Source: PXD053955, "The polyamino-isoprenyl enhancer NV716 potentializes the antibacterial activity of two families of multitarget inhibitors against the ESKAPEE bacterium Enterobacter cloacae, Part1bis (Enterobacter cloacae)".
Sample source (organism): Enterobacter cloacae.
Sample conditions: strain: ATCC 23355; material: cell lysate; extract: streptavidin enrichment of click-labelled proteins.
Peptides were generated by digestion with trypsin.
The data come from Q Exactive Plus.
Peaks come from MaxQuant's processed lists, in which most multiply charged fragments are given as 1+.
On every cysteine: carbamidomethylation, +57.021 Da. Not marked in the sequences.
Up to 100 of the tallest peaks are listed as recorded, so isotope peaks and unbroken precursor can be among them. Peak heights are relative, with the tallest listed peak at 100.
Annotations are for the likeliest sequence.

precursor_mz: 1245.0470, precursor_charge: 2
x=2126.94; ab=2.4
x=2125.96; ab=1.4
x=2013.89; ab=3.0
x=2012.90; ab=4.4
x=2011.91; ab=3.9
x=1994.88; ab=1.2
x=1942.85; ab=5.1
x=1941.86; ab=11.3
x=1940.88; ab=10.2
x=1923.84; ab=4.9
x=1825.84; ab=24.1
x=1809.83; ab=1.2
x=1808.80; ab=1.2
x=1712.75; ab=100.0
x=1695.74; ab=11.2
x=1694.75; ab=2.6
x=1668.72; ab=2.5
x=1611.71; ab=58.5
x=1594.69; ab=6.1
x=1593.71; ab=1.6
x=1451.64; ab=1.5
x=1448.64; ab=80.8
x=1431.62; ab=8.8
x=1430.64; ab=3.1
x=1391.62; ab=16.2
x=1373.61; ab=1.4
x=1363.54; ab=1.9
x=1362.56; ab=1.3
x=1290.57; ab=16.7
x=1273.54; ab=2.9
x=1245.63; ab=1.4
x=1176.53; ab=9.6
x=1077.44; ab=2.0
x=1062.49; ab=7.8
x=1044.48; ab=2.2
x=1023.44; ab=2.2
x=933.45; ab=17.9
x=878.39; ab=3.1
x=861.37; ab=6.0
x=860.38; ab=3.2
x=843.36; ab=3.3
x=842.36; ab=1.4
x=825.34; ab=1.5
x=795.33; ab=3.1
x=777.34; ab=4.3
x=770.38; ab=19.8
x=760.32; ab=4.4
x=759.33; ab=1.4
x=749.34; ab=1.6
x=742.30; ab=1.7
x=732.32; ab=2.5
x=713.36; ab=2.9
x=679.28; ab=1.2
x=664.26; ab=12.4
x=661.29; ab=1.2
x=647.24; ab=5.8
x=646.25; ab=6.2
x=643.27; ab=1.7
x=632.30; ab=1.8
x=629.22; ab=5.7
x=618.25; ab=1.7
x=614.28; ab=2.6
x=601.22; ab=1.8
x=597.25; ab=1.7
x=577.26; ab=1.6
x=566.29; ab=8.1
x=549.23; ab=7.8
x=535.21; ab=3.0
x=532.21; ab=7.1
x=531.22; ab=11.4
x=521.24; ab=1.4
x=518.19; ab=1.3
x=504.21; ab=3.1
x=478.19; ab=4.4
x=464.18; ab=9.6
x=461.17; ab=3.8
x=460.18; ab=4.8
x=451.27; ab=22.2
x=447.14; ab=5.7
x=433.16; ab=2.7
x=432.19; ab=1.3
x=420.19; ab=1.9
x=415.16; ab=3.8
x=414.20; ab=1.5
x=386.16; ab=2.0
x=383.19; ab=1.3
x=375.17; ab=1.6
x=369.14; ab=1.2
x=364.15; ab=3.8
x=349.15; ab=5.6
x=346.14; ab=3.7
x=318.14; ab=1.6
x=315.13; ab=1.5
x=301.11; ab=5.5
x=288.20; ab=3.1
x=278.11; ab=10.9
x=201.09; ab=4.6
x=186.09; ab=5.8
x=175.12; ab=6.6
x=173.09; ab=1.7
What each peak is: 175.12 is y1 +R, 288.20 is y2 +L, 451.27 is y3 +Y, 566.29 is y4 +D, 713.36 is y5 +F, 770.38 is y6 +G, 933.45 is y7 +Y, 1062.49 is y8 +E, 1176.53 is y9 +N, 1290.57 is y10 +N, 1391.62 is y11 +T, 1448.64 is y12 +G, 1611.71 is y13 +Y, 1712.75 is y14 +T, 1825.84 is y15 +I, 1940.88 is y16 +D, 2011.91 is y17 +A, 2125.96 is y18 +N, 201.09 is b2 +EA, 364.15 is b3 +Y, 478.19 is b4 +N, 549.23 is b5 +A, 664.26 is b6 +D, 777.34 is b7 +I, 878.39 is b8 +T, 1044.48 is y8-H2O, 1273.54 is y10-NH3, 1373.61 is y11-H2O, 1430.64 is y12-H2O, 1431.62 is y12-NH3, 1593.71 is y13-H2O, 1594.69 is y13-NH3, 1694.75 is y14-H2O, 1695.74 is y14-NH3, 1808.80 is y15-NH3, 1923.84 is y16-NH3, 1994.88 is y17-NH3, 346.14 is b3-H2O, 460.18 is b4-H2O, 461.17 is b4-NH3, 531.22 is b5-H2O, 532.21 is b5-NH3, 646.25 is b6-H2O, 647.24 is b6-NH3, 759.33 is b7-H2O, 760.32 is b7-NH3, 860.38 is b8-H2O, 861.37 is b8-NH3, 1023.44 is b9-H2O, 173.09 is a2, 521.24 is a5, 749.34 is a7, 186.09 is NA internal, 278.11 is YN internal, 301.11 is NAD internal, 349.15 is AYN internal, 414.20 is NADI internal, 420.19 is AYNA internal, 464.18 is YNAD internal, 1941.86 is y16 isotope, 2012.90 is y17 isotope, 2013.89 is y17 2nd isotope
Sequence: EAYNADITYGTNNEYGFDYLR
ID confidence: very high, 99%
Modifications: none; Share of listed intensity explained: 88%; Bond coverage: 19 of 20; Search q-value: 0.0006; Taxon: Enterobacter cloacae; Neutral mass: 2488.079 Da; Order not fixed by the main ion series: E1-A2